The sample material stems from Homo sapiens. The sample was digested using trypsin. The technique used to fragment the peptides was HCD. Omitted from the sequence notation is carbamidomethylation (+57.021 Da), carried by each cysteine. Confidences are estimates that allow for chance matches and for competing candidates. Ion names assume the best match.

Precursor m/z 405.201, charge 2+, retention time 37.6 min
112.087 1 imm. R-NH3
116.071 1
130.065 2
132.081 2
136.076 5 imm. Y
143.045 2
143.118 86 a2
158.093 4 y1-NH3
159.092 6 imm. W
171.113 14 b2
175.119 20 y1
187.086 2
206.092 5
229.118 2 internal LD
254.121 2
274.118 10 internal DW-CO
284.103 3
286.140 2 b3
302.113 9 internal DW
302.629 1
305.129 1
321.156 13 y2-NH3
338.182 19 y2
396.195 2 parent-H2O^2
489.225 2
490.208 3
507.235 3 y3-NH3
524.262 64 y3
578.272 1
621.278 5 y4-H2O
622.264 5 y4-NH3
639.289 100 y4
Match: GLDWYR
Estimated probability: 0.90
Modified residues: none; Formula: C38H52N10O10; Taxon: Homo sapiens; Order not fixed by the main ion series: G1-L2